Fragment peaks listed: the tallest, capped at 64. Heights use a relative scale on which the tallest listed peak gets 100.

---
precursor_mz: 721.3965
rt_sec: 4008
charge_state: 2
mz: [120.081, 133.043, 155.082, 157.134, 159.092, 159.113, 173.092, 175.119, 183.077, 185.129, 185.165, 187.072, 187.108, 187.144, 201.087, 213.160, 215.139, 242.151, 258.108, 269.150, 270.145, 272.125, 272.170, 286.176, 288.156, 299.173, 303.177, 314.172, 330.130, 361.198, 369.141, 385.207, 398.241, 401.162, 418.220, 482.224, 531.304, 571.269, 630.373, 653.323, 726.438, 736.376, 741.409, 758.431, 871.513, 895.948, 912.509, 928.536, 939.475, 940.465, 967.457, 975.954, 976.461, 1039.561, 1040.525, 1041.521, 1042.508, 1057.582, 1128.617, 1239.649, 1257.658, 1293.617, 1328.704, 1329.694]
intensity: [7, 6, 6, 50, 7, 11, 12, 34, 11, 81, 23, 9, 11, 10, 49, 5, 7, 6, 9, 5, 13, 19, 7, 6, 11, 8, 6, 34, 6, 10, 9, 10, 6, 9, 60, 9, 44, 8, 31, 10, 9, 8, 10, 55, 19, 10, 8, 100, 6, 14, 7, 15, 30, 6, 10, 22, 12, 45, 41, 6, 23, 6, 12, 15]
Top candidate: IAEAEGLQVLGWR
ID confidence: firm
Next best: none found
Modified residues: none | Elemental formula: C65H104N18O19 | Precursor error: +4.1 ppm | Explained intensity: 75% | Bond coverage: 12 of 12 | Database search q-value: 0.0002 | From protein: Glutamate synthase [NADPH] large chain (gltB, P96218) | Protein's organism: Mycobacterium tuberculosis
Matched peaks: 157.134 -> a2; 159.092 -> immonium W; 173.092 -> AE-CO internal; 175.119 -> y1; 183.077 -> AE-H2O internal; 185.129 -> b2; 185.165 -> VL-CO internal; 187.072 -> EG internal; 201.087 -> AE internal; 213.160 -> VL internal; 242.151 -> LQ internal; 258.108 -> AEG internal; 272.125 -> AEA internal; 286.176 -> a3; 299.173 -> GLQ internal; 314.172 -> b3; 330.130 -> EAE internal; 361.198 -> y2; 385.207 -> b4; 398.241 -> GLQV internal; 401.162 -> AEAE internal; 418.220 -> y3; 531.304 -> y4; 571.269 -> b6; 630.373 -> y5; 741.409 -> y6-NH3; 758.431 -> y6; 871.513 -> y7; 928.536 -> y8; 1039.561 -> y9-H2O; 1057.582 -> y9; 1128.617 -> y10; 1239.649 -> y11-H2O; 1257.658 -> y11; 1328.704 -> y12; 1329.694 -> y12 M+1

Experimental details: The sample material stems from Mycobacterium tuberculosis TBR27. Membrane fractions pelleted, SDS-PAGE short run, in-gel trypsin digestion; nanoLC on C18 column, 150 min gradient, Q Exactive DDA, HCD. Sample details: material: inner membrane domain fraction; medium: Middlebrook 7H9 with OADC. Protease: trypsin. The mass spectrometer used for acquisition was Q Exactive.